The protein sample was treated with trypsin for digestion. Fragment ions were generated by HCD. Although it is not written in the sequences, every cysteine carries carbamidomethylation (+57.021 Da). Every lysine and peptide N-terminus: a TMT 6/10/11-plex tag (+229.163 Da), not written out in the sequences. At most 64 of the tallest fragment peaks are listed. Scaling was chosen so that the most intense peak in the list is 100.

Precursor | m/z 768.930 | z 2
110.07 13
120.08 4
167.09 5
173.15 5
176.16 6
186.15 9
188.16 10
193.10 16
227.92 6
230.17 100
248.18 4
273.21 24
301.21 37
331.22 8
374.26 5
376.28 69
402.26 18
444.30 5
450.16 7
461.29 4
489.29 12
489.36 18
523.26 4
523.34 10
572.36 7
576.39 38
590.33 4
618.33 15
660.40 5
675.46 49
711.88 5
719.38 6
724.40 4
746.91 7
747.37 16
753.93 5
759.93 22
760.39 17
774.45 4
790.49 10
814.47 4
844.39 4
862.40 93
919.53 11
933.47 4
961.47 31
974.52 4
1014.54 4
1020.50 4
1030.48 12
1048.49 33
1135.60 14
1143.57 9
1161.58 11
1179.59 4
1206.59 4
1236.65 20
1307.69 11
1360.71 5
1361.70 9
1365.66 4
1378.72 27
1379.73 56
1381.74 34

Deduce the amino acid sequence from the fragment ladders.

The 2+ precursor ion, m/z 768.930, has neutral mass 1535.845 Da.

y ions, from the C-terminus, starting at water plus a proton (19.018):
y1 376.28: +357.26 = K(+229.16)
y2 489.36: +113.08 = L/I
y3 576.39: +87.03 = S
y4 675.46: +99.07 = V
y5 790.49: +115.03 = D
y6 919.53: +129.04 = E
y8 1135.60: +216.07 = tentatively D + T, or E + S, order unknown
y9 1236.65: +101.05 = T
MH+ exceeds the last y ion by 300.20, corresponding to A with the terminal +229.16

b series (read from the N-terminus; start 1.007, a proton):
b1 301.21: +300.20 = A with the terminal +229.16
b2 402.26: +101.05 = T
b3 489.29: +87.03 = S
b4 618.33: +129.04 = E
b5 747.37: +129.04 = E
b6 862.40: +115.03 = D
b7 961.47: +99.07 = V
b8 1048.49: +87.02 = S
b9 1161.58: +113.09 = L/I
From: last b ion; to: whole peptide (MH+ - H2O); difference: 357.26 = K(+229.16)

Matched peptide: ATSEEDVSIK. Calculated mass: 1535.845 Da. These steps cannot tell L from I.

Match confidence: 99%
Annotated peaks: {"230.17": "whole tag", "273.21": "a_1", "301.21": "b_1", "374.26": "a_2", "376.28": "y_1", "402.26": "b_2", "461.29": "a_3", "489.29": "b_3", "489.36": "y_2", "576.39": "y_3", "590.33": "a_4", "618.33": "b_4", "675.46": "y_4", "719.38": "a_5", "747.37": "b_5", "759.93": "prec-H2O++", "790.49": "y_5", "844.39": "b_6-H2O", "862.40": "b_6", "919.53": "y_6", "933.47": "a_7", "961.47": "b_7", "1020.50": "a_8", "1030.48": "b_8-H2O", "1048.49": "b_8", "1135.60": "y_8", "1143.57": "b_9-H2O", "1161.58": "b_9", "1236.65": "y_9"}